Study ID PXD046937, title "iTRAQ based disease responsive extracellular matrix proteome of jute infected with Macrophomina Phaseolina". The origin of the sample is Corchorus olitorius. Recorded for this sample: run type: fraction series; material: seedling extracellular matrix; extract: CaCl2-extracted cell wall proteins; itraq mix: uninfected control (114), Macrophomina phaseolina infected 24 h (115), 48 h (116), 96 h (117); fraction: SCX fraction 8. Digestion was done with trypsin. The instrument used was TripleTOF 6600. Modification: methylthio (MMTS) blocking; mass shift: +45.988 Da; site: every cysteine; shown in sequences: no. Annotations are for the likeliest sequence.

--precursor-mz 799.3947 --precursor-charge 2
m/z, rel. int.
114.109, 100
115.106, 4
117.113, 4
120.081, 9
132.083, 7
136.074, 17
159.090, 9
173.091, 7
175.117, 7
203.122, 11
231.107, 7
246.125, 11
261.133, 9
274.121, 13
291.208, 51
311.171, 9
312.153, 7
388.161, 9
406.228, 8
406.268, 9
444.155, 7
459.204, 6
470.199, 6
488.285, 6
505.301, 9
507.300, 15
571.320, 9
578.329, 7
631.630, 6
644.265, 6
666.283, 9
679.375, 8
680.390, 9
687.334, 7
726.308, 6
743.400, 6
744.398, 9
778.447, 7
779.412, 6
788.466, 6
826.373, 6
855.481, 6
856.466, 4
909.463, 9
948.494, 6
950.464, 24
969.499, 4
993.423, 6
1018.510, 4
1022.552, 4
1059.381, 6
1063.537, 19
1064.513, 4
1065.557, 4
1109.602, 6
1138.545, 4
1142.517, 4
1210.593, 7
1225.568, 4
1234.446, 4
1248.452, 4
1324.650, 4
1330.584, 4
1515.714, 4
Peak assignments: 120.081 = imm F | 159.090 = imm W | 175.117 = y1 | 246.125 = a2 | 274.121 = b2 | 388.161 = b3 | 687.334 = b6-H2O | 950.464 = y8 | 1063.537 = y9 | 1210.593 = y10 | 1324.650 = y11
Interpretation: SWNFLGFSQQVER
Certainty: 90%
Mods: none
Chemical formula: C73H104N20O21
Calculated mass: 1596.7685 Da
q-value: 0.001
Species: Corchorus olitorius
Order not fixed by the main ion series: S1-W2, G6-E12